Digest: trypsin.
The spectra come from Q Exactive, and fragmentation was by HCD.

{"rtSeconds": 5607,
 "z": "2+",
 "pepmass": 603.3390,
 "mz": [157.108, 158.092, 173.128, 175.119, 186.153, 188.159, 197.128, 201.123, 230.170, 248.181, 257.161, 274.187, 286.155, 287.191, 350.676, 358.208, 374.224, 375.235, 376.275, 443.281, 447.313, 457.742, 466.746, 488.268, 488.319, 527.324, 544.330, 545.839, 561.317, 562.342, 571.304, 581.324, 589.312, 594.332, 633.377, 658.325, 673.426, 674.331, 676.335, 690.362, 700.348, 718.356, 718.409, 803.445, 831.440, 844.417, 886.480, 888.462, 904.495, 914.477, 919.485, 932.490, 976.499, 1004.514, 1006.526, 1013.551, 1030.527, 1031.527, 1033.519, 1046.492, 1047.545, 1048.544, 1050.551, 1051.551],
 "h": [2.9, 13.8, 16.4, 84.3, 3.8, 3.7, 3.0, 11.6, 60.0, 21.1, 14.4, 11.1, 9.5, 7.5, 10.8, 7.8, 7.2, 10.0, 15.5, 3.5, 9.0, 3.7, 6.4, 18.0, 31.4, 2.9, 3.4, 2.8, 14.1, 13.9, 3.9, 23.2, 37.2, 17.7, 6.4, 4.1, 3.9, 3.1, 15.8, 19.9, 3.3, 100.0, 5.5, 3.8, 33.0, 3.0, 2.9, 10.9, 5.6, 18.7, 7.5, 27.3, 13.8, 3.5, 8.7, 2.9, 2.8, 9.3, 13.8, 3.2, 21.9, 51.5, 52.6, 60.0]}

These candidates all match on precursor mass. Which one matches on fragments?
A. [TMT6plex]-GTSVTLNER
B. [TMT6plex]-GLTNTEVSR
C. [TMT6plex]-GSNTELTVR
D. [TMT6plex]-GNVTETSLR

[TMT6plex]-GSNTELTVR, option C.

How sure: near certain, 99%
Ions assigned: b5 (718.356), y1 (175.119), whole tag (230.170), b4 (589.312), b6 (831.440), y4 (488.319), b7 (932.490), a5 (690.362), b7-H2O (914.477), b3 (488.268), p-H2O^2+ (594.332), int. TV-CO (173.128), y2-NH3 (257.161), a4 (561.317), y1-NH3 (158.092), int. TV (201.123), y2 (274.187), y3 (375.235), y3-NH3 (358.208), b1 (287.191), y8 (919.485), b2 (374.224), a7 (904.495), y6 (718.409), b4-H2O (571.304), a6 (803.445), b5-H2O (700.348), b8-H2O (1013.551), y1-H2O (157.108)